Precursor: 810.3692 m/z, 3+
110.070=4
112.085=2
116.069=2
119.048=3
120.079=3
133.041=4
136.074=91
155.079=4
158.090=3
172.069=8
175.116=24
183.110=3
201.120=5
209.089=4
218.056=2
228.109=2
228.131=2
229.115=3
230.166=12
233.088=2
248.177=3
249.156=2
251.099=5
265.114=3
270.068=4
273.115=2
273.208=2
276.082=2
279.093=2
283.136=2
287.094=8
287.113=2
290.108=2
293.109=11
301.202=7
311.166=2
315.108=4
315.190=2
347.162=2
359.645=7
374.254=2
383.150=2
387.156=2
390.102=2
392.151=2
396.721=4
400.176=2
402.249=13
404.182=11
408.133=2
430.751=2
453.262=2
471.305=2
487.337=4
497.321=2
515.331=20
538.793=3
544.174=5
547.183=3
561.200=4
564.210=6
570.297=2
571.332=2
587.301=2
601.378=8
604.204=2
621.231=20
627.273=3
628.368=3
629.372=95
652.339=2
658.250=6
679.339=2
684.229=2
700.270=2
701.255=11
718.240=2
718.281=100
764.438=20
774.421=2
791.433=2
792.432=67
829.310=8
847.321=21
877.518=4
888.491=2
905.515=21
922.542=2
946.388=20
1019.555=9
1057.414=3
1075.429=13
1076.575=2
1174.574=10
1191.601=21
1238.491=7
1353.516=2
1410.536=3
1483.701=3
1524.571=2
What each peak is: 112.085: immonium R-NH3, 133.041: immonium C(cam), 136.074: immonium Y, 155.079: internal PG, 158.090: y1-NH3, 172.069: internal NG, 175.116: y1, 201.120: internal EV-CO, 218.056: internal GC(+57.02), 228.131: internal LN, 229.115: internal EV, 230.166: tag ion, 251.099: internal DY-CO, 265.114: internal YE-CO, 273.115: y2-NH3, 273.208: a1, 279.093: internal DY, 287.094: internal NGD, 293.109: internal YE, 301.202: b1, 315.108: internal PGC(+57.02), 347.162: y3, 359.645: y7²⁺, 374.254: a2, 387.156: y4-NH3, 390.102: internal C(+57.02)GGD, 400.176: internal LNGD, 402.249: b2, 404.182: y4, 408.133: internal DYE, 487.337: a3, 497.321: b3-H2O, 515.331: b3, 544.174: internal PGC(+57.02)GGD, 547.183: y5-NH3, 564.210: y5, 601.378: a4, 604.204: y6-NH3, 621.231: y6, 629.372: b4, 700.270: y7-H2O, 701.255: y7-NH3, 718.281: y7, 764.438: a5, 774.421: b5-H2O, 792.432: b5, 829.310: y8-H2O, 847.321: y8, 877.518: a6, 888.491: b6-NH3, 905.515: b6, 946.388: y9, 1019.555: b7, 1057.414: y10-H2O, 1075.429: y10, 1076.575: b8, 1174.574: b9-NH3, 1191.601: b9, 1238.491: y11, 1353.516: y12, 1410.536: y13, 1483.701: b11, 1524.571: y14
Plausible peptides:
  (+229.16)-ATLNYLNGDYEVEPGC(+57.02)GGDR 99%
Mods: a TMT 6/10/11-plex tag on the N-terminus and carbamidomethylation on C16
Chemical formula: C100[13C]4H158N27[15N]O37S
Mass error: -12.8 ppm
Bonds covered: 18 of 19
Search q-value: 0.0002
Source protein: Adenylate cyclase type 5 (Adcy5, P84309)
Location: 610-629
Species: Mus musculus
Precursor neutral mass: 2428.086 Da

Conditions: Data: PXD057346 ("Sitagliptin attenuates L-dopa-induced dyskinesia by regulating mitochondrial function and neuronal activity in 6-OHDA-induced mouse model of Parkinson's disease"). The specimen is from Mus musculus. Sample details: run type: fraction series; material: striatum; mixed conditions: vehicle + L-dopa and sitagliptin + L-dopa; fraction: fraction 09. Protease: trypsin. Tandem mass spectra were obtained on Orbitrap Exploris 240 by means of HCD fragmentation.